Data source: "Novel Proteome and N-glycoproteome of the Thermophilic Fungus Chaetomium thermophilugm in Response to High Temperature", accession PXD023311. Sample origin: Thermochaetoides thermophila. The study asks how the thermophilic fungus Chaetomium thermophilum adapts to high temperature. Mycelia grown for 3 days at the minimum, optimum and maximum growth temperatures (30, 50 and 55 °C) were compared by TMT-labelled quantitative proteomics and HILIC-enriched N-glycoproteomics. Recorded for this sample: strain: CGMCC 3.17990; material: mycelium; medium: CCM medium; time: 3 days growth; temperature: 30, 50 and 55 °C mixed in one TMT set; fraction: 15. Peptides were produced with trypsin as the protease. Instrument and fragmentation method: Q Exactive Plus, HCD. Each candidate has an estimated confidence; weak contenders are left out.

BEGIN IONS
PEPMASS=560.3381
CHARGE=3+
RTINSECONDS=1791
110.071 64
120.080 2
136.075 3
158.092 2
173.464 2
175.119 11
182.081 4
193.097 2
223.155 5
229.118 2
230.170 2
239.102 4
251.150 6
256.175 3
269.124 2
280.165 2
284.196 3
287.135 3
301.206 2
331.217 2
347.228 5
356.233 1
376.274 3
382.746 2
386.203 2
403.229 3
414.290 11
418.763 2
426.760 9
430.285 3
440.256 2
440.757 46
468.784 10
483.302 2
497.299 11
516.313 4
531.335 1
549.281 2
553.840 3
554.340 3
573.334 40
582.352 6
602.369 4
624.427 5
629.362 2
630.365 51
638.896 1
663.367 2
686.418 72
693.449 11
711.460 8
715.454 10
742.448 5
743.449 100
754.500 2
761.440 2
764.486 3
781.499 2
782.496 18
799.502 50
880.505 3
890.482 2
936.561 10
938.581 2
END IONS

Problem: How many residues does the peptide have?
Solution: Length: 13 residues.

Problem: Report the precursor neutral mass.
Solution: With 1.00728 as the proton mass, (m/z − 1.00728) × 3 = 1677.992 Da.

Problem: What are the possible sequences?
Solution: [+229.1629]-TVEALHLLGIVER - 0.99

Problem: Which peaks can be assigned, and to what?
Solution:
110.071,Imm-H
158.092,y1-NH3
175.119,y1
223.155,internal LH-CO
229.118,internal VE
230.170,intact tag
251.150,internal LH
284.196,internal LLG
287.135,y2-NH3
331.217,b1
386.203,y3-NH3
403.229,y3
430.285,b2
440.757,b6++
468.784,y8++
497.299,b7++
516.313,y4
531.335,a3
553.840,b8++
554.340,parent-H2O+++
573.334,y5
582.352,b9++
602.369,a4
630.365,b4
638.896,b10++
686.418,y6
715.454,a5
743.449,b5
781.499,y7-H2O
799.502,y7
880.505,b6
936.561,y8